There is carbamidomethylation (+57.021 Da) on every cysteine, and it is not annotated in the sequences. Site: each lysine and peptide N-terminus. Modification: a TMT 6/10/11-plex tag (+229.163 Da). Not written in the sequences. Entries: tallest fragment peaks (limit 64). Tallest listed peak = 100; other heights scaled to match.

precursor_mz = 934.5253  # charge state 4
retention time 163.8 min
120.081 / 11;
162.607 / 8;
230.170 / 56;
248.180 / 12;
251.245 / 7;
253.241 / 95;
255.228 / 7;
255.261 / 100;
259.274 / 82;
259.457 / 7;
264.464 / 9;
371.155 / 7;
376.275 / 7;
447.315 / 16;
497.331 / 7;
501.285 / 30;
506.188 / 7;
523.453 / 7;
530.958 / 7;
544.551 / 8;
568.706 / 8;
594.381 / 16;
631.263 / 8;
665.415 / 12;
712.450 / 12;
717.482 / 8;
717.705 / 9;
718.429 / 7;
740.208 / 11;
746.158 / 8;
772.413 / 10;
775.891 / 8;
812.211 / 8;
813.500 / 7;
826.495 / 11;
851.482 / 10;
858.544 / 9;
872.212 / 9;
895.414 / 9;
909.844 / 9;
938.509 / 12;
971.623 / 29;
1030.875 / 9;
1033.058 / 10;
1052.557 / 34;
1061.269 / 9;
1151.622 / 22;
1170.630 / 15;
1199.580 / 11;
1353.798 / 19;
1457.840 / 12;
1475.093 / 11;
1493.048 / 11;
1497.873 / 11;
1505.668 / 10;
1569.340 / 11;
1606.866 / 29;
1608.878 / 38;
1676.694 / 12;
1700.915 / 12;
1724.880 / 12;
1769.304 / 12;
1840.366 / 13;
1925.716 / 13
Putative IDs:
1. VGDKLPAVDLFENDPGTKVNSGEAFAK 90%
Modifications: only the fixed ones
Elemental formula: C157[13C]16H276N36[15N]4O50
Theoretical neutral mass: 3734.0702 Da
Cleavages seen: 12 of 26
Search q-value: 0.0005
Species: Mytilus galloprovincialis
Precursor neutral mass: 3734.072 Da
Assignments:
Imm-F: 120.081
cleaved tag: 230.170
internal DPGT: 371.155
y1: 376.275
y2: 447.315
b3: 501.285
internal FEND: 506.188
y3: 594.381
y4: 665.415
internal PGTKV: 712.450
internal PGTKVN: 826.495
y6: 851.482
b4: 858.544
y7: 938.509
b5: 971.623
y8: 1052.557
y9: 1151.622
b9: 1353.798
y24-H2O++: 1608.878

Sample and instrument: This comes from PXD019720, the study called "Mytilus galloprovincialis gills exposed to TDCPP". The biological source of the sample is Mytilus galloprovincialis. Digestion enzyme: trypsin. The spectra were recorded on LTQ Orbitrap Elite.